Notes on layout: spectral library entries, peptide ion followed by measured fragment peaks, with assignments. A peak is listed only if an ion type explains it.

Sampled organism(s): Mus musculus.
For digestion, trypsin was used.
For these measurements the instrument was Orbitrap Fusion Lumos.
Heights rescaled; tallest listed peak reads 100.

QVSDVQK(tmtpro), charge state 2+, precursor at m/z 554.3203
175.071(6%)(int. SD-CO)  185.055(4%)(int. SD-H2O)  187.107(15%)(int. VS)  200.139(100%)(a2)
203.066(26%)(int. SD)  210.123(20%)(b2-H2O)  211.107(30%)(b2-NH3)  228.134(23%)(b2)
284.124(4%)(int. VSD-H2O)  297.155(12%)(b3-H2O)  298.139(16%)(b3-NH3)  302.134(11%)(int. VSD)
305.214(24%)(tag ion)  315.166(5%)(b3)  412.182(39%)(b4-H2O)  413.166(17%)(b4-NH3)
430.193(9%)(b4)  451.319(96%)(y1)  511.251(6%)(b5-H2O)  545.314(4%)(precursor-H2O^2)
561.367(15%)(y2-H2O)  562.351(56%)(y2-NH3)  579.378(69%)(y2)  639.309(4%)(b6-H2O)
657.320(2%)(b6)  678.446(24%)(y3)  793.472(10%)(y4)  862.494(3%)(y5-H2O)
880.504(33%)(y5)
Probability correct: 0.99

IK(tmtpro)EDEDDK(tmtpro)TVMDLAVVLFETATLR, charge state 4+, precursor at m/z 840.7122
120.080(42%)(Imm-F)  175.118(24%)(y1)  201.123(15%)(int. TV)  229.117(8%)(int. DL)
277.117(9%)(int. FE)  300.154(10%)(int. DLA)  305.213(20%)(tag ion)  389.250(9%)(y3)
561.334(34%)(y5)  690.377(33%)(y6)  837.444(100%)(y7)  950.528(91%)(y8)
1049.595(88%)(y9)  1148.663(46%)(y10)  1219.701(36%)(y11)  1581.855(28%)(b8)
1664.896(41%)(b9-H2O)  1781.974(10%)(b10)  2028.038(28%)(b12)  2194.153(12%)(b14-H2O)
Probability correct: 0.99

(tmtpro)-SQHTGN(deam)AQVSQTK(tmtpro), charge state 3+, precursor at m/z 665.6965
110.071(45%)(Imm-H)  159.076(8%)(int. TG)  200.102(6%)(int. AQ)  216.097(7%)(int. SQ)
239.113(5%)(int. HT)  305.214(20%)(tag ion)  315.129(5%)(int. N(deam)AQ)  392.246(27%)(b1)
411.161(5%)(int. HTGN(deam))  451.319(56%)(y1)  492.309(15%)(a2)  501.251(45%)(b7^2)
502.294(16%)(b2-H2O)  520.304(100%)(b2)  552.367(62%)(y2)  556.275(11%)(b8-H2O^2)
629.368(41%)(a3)  657.363(73%)(b3)  662.414(8%)(y3-H2O)  663.399(15%)(y3-NH3)
680.425(16%)(y3)  730.415(15%)(a4)  740.400(20%)(b4-H2O)  749.445(7%)(y4-H2O)
758.410(48%)(b4)  767.457(65%)(y4)  797.421(25%)(b5-H2O)  815.431(36%)(b5)
866.524(18%)(y5)  912.447(33%)(b6-H2O)  930.458(85%)(b6)  973.500(24%)(a7)
983.485(16%)(b7-H2O)  1001.495(12%)(b7)  1065.619(9%)(y7)  1101.559(19%)(a8)
1129.553(49%)(b8)  1228.622(5%)(b9)  1297.643(5%)(b10-H2O)
Probability correct: 0.99